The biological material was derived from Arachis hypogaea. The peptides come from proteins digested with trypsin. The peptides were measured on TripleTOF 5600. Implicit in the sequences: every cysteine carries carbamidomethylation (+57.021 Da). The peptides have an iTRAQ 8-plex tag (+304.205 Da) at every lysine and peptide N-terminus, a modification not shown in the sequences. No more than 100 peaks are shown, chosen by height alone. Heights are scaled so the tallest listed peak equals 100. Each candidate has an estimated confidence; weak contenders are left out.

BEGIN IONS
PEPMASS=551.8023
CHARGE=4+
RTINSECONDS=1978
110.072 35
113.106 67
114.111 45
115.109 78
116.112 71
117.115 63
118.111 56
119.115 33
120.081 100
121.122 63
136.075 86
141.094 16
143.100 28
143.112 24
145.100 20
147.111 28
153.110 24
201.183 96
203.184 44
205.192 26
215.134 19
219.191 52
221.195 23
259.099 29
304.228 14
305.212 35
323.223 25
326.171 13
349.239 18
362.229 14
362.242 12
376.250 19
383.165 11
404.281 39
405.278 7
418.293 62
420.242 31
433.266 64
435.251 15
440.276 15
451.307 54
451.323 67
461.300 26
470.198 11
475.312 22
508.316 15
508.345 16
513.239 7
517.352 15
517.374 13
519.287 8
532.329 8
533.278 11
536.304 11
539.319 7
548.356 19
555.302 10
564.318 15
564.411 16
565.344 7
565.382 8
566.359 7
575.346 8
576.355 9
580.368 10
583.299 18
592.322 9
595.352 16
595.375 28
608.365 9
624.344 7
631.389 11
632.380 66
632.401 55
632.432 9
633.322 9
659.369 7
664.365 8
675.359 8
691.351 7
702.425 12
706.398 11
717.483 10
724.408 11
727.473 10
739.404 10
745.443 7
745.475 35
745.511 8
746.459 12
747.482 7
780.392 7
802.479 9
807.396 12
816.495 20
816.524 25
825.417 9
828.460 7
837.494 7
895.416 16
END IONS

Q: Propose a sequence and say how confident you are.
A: QMSEDNQLLNYLK
Probability correct: 99%

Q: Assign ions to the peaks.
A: [(113.106, "reporter"), (114.111, "reporter"), (115.109, "reporter"), (116.112, "reporter"), (117.115, "reporter"), (118.111, "reporter"), (119.115, "reporter"), (121.122, "reporter"), (136.075, "imm(Y)"), (305.212, "cleaved tag"), (405.278, "a1"), (433.266, "b1"), (451.323, "y1"), (564.318, "b2"), (564.411, "y2"), (633.322, "b3-H2O"), (727.473, "y3"), (780.392, "b4"), (895.416, "b5")]

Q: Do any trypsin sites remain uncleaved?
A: None.

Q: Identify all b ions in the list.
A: b1, b2, b4 and b5.

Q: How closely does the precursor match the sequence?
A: Error in ppm: +1.5 (calculated m/z 551.8015).